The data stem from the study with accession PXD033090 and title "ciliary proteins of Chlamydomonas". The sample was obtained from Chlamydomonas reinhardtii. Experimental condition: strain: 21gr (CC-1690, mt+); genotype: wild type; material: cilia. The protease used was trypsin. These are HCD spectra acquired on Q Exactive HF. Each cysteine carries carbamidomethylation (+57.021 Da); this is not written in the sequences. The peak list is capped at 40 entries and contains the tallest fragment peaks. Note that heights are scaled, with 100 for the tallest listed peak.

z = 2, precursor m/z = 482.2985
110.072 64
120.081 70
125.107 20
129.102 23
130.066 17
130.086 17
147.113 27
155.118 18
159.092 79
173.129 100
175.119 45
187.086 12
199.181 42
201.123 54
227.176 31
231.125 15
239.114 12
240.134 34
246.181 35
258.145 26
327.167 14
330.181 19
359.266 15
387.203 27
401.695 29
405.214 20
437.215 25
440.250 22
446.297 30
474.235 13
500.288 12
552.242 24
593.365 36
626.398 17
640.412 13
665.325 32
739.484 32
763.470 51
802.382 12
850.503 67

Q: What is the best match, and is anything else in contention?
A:
#1 LSGLFSIVK	0.99

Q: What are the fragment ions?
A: 120.081 [imm. F] | 129.102 [y1-H2O] | 130.086 [y1-NH3] | 147.113 [y1] | 173.129 [a2] | 201.123 [b2] | 240.134 [b3-H2O] | 246.181 [y2] | 258.145 [b3] | 359.266 [y3] | 405.214 [SGLF internal] | 446.297 [y4] | 500.288 [b5-H2O] | 593.365 [y5] | 763.470 [y7] | 850.503 [y8]
Likely interfering peptide: KHELDAWFTHLDFDR, 4+, precursor 483.24. Ions: 175.119 [y1] | 437.215 [y3] | 552.242 [y4] | 665.325 [y5] | 802.382 [y6]